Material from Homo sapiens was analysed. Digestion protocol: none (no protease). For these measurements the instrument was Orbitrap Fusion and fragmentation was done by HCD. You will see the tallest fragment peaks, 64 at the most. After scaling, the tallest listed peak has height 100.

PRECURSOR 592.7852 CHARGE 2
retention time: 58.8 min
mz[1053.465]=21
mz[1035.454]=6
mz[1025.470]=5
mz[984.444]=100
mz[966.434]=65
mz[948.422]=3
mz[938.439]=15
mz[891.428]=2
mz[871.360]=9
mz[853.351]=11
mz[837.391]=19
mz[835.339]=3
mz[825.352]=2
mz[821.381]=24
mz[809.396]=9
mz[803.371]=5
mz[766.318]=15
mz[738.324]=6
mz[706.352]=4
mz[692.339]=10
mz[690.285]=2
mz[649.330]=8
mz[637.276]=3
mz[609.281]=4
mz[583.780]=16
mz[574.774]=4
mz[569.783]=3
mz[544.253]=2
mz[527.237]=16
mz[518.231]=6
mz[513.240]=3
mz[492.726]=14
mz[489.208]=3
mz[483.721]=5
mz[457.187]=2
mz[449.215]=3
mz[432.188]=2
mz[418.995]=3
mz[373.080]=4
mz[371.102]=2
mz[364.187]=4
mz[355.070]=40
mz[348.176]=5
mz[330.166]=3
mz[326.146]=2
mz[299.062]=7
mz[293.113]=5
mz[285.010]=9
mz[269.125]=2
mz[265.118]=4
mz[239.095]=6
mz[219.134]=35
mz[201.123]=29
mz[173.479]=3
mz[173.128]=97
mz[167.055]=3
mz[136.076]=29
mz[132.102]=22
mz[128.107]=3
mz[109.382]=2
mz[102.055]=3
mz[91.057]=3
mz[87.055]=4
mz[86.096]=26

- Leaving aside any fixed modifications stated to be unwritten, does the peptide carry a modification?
  No, there is none to report.

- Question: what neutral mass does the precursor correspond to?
  Neutral mass: 1183.556 Da; formula: (m/z − 1.00728) × 2.

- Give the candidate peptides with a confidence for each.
  SLYERGMESL
Certainty: 0.99

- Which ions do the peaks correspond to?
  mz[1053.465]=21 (b9)
mz[1035.454]=6 (b9-H2O)
mz[1025.470]=5 (a9)
mz[984.444]=100 (y8)
mz[966.434]=65 (b8)
mz[948.422]=3 (b8-H2O)
mz[938.439]=15 (a8)
mz[891.428]=2 (?)
mz[871.360]=9 (?)
mz[853.351]=11 (?)
mz[837.391]=19 (b7)
mz[835.339]=3 (?)
mz[825.352]=2 (?)
mz[821.381]=24 (y7)
mz[809.396]=9 (a7)
mz[803.371]=5 (y7-H2O)
mz[766.318]=15 (?)
mz[738.324]=6 (?)
mz[706.352]=4 (b6)
mz[692.339]=10 (y6)
mz[690.285]=2 (?)
mz[649.330]=8 (b5)
mz[637.276]=3 (?)
mz[609.281]=4 (?)
mz[583.780]=16 (p-H2O 2+)
mz[574.774]=4 (?)
mz[569.783]=3 (?)
mz[544.253]=2 (?)
mz[527.237]=16 (b9 2+)
mz[518.231]=6 (y5-H2O)
mz[513.240]=3 (?)
mz[492.726]=14 (y8 2+)
mz[489.208]=3 (?)
mz[483.721]=5 (b8 2+)
mz[457.187]=2 (?)
mz[449.215]=3 (internal-YER)
mz[432.188]=2 (?)
mz[418.995]=3 (?)
mz[373.080]=4 (?)
mz[371.102]=2 (?)
mz[364.187]=4 (b3)
mz[355.070]=40 (?)
mz[348.176]=5 (y3)
mz[330.166]=3 (y3-H2O)
mz[326.146]=2 (?)
mz[299.062]=7 (?)
mz[293.113]=5 (internal-YE)
mz[285.010]=9 (?)
mz[269.125]=2 (?)
mz[265.118]=4 (internal-YE-CO)
mz[239.095]=6 (?)
mz[219.134]=35 (y2)
mz[201.123]=29 (b2)
mz[173.479]=3 (?)
mz[173.128]=97 (a2)
mz[167.055]=3 (?)
mz[136.076]=29 (immonium Y)
mz[132.102]=22 (y1)
mz[128.107]=3 (?)
mz[109.382]=2 (?)
mz[102.055]=3 (immonium E)
mz[91.057]=3 (?)
mz[87.055]=4 (?)
mz[86.096]=26 (immonium L/I)